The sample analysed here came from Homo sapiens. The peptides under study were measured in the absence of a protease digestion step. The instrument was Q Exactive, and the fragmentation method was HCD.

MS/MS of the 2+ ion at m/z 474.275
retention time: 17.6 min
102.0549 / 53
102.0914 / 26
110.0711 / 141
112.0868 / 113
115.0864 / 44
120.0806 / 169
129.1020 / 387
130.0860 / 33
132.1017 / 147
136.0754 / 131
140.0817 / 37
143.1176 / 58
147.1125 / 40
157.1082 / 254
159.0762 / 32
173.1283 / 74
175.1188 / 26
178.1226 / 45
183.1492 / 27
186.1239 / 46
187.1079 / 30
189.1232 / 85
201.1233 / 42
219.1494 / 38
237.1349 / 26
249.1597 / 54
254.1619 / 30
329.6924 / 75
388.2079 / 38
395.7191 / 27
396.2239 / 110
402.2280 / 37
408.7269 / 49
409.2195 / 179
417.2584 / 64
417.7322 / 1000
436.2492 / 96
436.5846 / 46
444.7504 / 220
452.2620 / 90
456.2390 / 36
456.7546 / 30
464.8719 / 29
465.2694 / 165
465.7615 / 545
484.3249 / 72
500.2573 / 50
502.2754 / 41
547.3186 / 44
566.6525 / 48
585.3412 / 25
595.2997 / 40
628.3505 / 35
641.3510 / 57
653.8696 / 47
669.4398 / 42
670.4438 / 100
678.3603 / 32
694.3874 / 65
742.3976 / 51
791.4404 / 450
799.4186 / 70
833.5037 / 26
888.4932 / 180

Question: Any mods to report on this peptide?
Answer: The answer is no.

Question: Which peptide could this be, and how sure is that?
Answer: RPFTRTGL (0.99)

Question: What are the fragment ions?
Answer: 112.09 imm(R-NH3); 120.08 imm(F); 132.10 y1; 189.12 y2; 237.13 b2-NH3; 254.16 b2; 329.69 b5++; 396.22 y7++; 408.73 b7++; 465.27 precursor-H2O++; 465.76 precursor-NH3++; 502.28 b4; 547.32 y5; 641.35 b5-NH3; 694.39 y6; 742.40 b6-NH3; 791.44 y7; 799.42 b7-NH3

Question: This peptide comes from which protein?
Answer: Disco-interacting protein 2 homolog A (DIP2A, Q14689), residues 785 to 792.